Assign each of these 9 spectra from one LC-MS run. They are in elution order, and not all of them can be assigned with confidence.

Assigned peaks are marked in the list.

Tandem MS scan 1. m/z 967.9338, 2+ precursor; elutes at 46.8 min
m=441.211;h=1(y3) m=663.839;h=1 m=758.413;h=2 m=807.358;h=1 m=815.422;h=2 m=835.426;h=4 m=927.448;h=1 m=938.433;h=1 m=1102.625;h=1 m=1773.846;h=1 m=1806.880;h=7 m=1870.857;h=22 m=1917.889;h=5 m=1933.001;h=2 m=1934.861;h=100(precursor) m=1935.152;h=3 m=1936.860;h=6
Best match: LAEQAERYEDM(+15.99)AAFM(+15.99)K [60%]; alternatively anything else [40%]

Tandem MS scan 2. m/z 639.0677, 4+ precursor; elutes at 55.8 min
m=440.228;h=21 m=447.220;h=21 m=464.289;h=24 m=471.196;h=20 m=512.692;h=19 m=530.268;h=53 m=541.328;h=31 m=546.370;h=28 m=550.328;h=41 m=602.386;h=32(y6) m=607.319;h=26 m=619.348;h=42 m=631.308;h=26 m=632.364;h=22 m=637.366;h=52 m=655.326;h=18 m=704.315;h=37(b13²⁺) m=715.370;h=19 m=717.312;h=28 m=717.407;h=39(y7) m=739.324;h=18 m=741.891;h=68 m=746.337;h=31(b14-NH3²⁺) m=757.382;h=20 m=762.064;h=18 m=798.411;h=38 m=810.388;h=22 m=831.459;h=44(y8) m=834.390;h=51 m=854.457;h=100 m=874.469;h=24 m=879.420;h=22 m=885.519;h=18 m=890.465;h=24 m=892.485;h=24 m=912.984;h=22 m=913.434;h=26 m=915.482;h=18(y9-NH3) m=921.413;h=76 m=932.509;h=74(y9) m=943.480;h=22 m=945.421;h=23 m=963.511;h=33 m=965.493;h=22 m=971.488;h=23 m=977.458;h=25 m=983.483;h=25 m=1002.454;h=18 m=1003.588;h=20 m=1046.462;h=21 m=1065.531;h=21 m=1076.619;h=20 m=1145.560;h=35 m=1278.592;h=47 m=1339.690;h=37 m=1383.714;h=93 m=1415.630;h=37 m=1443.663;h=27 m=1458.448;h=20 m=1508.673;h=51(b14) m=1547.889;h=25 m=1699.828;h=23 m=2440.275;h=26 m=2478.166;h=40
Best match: GM(+15.99)DKM(+15.99)IQDGKGDVTITNDGATILK [90%]

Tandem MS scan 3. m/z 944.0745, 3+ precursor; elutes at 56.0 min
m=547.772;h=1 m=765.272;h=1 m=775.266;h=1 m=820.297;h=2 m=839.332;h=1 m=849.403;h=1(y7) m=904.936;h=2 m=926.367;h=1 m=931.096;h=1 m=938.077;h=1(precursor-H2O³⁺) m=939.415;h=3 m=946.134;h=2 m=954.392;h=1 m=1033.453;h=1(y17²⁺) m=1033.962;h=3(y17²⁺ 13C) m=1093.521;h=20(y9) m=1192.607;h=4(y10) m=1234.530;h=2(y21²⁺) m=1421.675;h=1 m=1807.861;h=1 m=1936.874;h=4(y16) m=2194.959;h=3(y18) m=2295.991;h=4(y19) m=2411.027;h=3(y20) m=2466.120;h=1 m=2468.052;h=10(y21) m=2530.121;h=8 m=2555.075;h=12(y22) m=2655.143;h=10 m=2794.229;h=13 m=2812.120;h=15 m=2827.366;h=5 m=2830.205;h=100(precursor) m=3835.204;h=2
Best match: SSTSGDTEEEEEEEVVPFSSDEQKR [90%]

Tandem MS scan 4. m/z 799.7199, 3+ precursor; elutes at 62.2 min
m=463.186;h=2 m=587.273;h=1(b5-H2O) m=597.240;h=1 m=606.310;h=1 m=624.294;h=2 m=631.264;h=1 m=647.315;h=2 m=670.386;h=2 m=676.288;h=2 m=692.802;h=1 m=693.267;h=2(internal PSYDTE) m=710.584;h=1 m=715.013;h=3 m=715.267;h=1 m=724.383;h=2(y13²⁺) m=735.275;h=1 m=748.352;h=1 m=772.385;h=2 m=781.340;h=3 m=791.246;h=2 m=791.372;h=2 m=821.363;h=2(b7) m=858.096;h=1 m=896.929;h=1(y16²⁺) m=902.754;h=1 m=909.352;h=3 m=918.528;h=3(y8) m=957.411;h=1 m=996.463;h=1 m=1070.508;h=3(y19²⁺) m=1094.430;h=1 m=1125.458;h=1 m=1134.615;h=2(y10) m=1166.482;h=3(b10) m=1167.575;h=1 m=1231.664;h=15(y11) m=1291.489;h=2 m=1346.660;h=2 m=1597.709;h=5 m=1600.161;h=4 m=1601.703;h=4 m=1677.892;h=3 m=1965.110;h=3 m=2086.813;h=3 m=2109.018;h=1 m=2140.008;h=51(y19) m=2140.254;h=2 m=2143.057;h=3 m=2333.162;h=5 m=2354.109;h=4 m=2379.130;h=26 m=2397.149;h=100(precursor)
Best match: EKPSYDTETDPSEGLM(+15.99)NVLKK [90%]

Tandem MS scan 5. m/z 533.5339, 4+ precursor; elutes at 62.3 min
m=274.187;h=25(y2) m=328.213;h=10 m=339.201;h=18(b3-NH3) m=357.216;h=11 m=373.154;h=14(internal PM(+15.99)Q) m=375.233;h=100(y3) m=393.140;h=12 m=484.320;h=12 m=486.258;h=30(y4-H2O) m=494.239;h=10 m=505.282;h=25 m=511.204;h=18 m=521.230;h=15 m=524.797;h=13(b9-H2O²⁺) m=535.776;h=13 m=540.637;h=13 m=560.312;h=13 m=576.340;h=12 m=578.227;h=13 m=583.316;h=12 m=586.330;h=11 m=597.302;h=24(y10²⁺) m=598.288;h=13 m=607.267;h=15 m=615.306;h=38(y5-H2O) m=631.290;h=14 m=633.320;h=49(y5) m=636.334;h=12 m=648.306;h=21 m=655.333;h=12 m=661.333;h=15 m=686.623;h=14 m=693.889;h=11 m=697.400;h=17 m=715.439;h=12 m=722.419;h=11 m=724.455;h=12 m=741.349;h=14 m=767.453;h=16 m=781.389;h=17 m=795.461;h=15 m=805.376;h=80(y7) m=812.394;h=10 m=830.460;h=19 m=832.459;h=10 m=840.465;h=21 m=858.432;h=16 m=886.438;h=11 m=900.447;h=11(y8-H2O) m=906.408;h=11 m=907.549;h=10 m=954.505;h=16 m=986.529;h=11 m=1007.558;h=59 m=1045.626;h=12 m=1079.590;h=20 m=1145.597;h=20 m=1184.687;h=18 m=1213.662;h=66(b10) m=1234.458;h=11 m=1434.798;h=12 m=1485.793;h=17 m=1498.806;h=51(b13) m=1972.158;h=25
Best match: NLKPIKPM(+15.99)QFLGDEETVR [90%]

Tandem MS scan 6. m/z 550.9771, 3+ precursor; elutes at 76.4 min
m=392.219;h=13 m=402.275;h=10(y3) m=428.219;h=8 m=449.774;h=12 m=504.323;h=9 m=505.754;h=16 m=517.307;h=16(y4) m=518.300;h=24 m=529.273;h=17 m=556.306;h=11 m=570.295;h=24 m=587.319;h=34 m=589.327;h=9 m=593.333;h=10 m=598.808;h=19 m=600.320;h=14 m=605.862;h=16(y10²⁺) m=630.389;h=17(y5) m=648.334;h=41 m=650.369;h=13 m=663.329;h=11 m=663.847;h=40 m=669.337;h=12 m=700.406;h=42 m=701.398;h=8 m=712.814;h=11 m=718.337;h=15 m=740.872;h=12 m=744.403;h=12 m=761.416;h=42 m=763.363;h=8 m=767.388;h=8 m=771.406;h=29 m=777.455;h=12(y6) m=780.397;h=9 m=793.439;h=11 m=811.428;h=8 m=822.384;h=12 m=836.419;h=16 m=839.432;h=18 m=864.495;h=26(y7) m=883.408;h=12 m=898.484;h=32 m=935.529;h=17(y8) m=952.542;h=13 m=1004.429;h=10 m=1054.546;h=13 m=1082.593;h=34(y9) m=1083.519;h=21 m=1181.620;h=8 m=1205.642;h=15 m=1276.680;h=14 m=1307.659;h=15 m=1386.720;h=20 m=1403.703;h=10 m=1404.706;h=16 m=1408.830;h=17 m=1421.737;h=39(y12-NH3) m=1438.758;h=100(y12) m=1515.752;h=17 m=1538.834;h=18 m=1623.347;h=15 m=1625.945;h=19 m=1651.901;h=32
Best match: VLNNKFASFIDKVR [99%]

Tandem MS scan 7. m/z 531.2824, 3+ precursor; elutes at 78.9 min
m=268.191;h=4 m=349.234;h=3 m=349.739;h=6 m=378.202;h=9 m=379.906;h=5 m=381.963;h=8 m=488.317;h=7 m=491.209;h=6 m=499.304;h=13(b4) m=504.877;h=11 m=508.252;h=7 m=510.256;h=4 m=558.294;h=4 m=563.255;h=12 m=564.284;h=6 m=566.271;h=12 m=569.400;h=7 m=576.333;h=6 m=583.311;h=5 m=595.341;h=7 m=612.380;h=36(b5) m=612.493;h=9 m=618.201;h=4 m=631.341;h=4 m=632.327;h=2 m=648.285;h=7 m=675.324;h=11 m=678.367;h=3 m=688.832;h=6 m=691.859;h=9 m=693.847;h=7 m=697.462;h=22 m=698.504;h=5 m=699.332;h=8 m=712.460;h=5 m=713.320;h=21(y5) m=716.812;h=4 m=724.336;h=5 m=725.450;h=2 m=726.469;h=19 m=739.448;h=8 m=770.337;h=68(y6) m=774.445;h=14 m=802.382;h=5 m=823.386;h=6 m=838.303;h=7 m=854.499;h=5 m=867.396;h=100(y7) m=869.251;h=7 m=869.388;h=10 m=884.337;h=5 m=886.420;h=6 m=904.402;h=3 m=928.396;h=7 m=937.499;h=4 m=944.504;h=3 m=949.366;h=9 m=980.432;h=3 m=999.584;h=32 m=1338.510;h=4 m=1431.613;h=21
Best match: KRVDIIPGFEFDR [90%]

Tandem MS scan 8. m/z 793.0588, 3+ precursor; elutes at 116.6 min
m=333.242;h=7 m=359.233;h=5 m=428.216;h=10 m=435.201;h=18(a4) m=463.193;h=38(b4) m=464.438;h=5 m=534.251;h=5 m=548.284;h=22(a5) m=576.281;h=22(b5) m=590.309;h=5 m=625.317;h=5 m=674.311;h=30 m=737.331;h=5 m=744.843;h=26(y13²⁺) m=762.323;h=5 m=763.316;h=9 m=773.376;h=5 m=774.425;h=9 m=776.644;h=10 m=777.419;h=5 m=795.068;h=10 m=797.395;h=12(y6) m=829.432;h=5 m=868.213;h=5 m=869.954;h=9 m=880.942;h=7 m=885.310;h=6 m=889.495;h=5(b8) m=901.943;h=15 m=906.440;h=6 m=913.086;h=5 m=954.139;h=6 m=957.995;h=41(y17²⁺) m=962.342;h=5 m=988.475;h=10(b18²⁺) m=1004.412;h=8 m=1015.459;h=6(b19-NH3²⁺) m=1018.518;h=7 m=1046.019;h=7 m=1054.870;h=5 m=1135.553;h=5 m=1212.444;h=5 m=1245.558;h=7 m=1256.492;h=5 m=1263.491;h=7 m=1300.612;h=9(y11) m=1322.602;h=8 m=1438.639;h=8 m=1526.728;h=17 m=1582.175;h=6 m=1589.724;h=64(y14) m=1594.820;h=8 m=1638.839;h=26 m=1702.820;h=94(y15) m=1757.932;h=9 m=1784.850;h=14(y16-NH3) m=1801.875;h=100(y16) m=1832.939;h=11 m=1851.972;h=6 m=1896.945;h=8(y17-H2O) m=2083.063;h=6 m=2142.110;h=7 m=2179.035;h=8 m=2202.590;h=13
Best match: (-17.03)-QFGFIVLTTSAGIM(+15.99)DHEEARR [90%]

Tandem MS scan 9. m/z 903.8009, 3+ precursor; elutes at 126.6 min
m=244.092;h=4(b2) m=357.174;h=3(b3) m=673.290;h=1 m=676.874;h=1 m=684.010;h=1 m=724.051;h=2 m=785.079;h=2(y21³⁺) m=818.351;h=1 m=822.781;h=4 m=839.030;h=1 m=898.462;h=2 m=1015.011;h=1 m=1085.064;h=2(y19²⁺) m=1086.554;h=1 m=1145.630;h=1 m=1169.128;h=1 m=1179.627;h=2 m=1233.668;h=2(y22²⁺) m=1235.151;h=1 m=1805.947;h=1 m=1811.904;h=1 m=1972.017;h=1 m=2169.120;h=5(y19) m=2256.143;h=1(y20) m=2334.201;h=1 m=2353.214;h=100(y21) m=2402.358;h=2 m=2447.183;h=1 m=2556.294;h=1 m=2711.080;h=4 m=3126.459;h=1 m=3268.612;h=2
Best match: DQIPSPGLM(+15.99)VFPKPVTALEYTFSR [60%]; alternatively anything else [40%]

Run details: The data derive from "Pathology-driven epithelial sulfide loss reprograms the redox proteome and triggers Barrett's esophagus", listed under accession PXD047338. In terms of species, the sample is from Homo sapiens. Digestion enzyme: trypsin. Instrument: timsTOF Pro 2.